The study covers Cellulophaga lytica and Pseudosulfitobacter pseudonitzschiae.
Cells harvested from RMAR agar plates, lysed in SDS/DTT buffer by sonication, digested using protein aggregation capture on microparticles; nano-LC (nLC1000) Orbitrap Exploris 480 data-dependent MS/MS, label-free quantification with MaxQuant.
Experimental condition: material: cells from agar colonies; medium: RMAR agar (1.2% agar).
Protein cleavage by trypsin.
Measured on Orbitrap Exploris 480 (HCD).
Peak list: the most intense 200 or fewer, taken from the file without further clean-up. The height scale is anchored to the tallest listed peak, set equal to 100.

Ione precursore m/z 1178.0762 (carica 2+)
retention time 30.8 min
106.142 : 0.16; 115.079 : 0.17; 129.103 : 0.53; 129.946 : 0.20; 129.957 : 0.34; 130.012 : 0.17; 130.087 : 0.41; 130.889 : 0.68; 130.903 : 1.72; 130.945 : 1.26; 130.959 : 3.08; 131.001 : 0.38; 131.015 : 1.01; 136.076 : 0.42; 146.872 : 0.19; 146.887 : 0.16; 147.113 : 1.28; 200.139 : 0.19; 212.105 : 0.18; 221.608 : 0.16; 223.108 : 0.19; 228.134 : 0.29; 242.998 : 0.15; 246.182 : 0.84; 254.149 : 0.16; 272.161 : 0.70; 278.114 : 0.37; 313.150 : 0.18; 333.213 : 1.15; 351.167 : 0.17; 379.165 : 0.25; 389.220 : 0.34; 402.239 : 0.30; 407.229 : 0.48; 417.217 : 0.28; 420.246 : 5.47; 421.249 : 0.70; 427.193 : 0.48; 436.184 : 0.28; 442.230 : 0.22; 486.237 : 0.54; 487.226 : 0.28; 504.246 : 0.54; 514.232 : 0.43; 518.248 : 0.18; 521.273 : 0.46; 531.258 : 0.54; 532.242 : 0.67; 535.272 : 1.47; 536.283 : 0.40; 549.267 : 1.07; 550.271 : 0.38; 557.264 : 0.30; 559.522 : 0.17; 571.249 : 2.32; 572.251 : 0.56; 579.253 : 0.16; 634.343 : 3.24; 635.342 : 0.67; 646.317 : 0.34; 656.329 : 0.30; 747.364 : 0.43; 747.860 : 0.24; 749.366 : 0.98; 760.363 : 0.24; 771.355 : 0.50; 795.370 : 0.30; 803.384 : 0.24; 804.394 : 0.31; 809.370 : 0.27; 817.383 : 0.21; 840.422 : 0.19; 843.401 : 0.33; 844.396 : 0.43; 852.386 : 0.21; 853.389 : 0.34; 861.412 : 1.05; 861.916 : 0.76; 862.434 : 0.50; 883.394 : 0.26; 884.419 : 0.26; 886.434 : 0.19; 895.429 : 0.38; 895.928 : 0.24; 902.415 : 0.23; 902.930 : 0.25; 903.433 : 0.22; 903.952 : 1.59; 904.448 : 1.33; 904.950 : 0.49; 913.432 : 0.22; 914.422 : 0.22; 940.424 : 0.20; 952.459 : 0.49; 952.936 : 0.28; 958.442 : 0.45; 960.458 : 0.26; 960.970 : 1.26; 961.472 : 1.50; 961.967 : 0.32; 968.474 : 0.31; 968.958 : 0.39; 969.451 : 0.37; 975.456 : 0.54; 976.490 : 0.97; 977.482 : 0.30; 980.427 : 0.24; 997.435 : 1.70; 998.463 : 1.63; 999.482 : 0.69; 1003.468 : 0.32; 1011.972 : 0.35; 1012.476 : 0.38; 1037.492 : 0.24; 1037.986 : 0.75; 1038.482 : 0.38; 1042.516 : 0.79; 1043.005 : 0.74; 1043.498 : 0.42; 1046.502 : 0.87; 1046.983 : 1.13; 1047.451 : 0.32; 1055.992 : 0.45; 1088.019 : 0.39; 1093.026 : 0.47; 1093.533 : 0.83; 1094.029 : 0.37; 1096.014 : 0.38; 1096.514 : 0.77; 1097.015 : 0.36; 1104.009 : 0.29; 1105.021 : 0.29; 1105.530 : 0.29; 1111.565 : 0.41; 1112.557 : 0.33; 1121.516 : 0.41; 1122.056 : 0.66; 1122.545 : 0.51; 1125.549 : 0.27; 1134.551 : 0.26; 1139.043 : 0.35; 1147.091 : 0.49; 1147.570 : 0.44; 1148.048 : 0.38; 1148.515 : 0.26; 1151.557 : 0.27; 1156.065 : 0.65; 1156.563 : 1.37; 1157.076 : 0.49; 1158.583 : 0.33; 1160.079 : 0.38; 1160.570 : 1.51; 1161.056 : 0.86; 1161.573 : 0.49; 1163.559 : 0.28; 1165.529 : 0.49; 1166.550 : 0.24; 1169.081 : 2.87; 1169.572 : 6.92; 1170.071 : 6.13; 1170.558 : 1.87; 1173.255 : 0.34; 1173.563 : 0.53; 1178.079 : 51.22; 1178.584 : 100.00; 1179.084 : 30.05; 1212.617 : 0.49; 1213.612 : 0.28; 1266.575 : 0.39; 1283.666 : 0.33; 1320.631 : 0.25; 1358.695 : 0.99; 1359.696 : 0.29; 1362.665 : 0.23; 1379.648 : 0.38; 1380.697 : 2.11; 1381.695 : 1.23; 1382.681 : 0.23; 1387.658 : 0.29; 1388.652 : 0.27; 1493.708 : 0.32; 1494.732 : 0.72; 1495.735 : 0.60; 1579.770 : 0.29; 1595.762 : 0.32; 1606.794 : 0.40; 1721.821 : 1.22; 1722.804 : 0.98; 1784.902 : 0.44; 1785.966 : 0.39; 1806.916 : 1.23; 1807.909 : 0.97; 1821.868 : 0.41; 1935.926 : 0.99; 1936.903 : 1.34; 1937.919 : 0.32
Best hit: unknown